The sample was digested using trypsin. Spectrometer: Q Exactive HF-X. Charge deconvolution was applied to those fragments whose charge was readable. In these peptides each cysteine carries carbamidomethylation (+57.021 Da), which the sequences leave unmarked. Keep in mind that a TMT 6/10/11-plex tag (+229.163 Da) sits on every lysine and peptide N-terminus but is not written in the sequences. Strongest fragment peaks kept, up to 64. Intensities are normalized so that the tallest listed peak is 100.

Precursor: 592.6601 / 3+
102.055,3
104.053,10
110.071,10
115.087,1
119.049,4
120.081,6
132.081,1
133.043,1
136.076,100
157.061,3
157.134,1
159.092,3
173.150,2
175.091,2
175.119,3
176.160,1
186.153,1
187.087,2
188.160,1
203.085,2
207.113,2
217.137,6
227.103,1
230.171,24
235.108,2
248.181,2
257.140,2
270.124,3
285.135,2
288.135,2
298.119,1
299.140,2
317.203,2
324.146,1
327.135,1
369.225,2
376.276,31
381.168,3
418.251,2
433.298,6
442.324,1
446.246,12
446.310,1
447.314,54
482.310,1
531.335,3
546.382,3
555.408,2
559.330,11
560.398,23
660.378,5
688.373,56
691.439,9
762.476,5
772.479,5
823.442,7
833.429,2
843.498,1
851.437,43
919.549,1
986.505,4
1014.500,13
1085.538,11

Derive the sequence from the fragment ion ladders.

A precursor at m/z 592.6601 with charge 3+ means a neutral mass of 1774.958 Da.

y ladder, read from the C-terminal end, beginning with water plus a proton (19.018):
y1 376.276: +357.258 = K(+229.16)
y2 447.314: +71.038 = A
y3 560.398: +113.084 = L/I
y4 691.439: +131.041 = M
y5 762.476: +71.037 = A
From the final y ion to the full peptide (MH+): 1013.49 = a gap (residues unknown)

b series, N-terminal end first, starting from the mass of a proton (1.007):
b1 317.203: +316.196 = S with the terminal +229.16
b2 446.246: +129.043 = E
b3 559.330: +113.084 = L/I
b4 688.373: +129.043 = E
b5 851.437: +163.064 = Y
b6 1014.500: +163.063 = Y
b7 1085.538: +71.038 = A

This spectrum was matched to SEIEYYAMLAK, which has a computed mass of 1774.958 Da. Note that the steps do not separate L from I.

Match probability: 99%
What each peak is:
| m/z | ion |
|---|---|
| 102.06 | E immonium |
| 104.05 | M immonium |
| 136.08 | Y immonium |
| 175.09 | AM-CO internal |
| 203.09 | AM internal |
| 207.11 | YA-CO internal |
| 230.17 | cleaved tag |
| 235.11 | YA internal |
| 299.14 | YY-CO internal |
| 317.20 | b1 |
| 327.14 | YY internal |
| 376.28 | y1 |
| 418.25 | a2 |
| 446.25 | b2 |
| 447.31 | y2 |
| 531.34 | a3 |
| 559.33 | b3 |
| 560.40 | y3 |
| 660.38 | a4 |
| 688.37 | b4 |
| 691.44 | y4 |
| 762.48 | y5 |
| 823.44 | a5 |
| 833.43 | b5-H2O |
| 851.44 | b5 |
| 986.51 | a6 |
| 1014.50 | b6 |
| 1085.54 | b7 |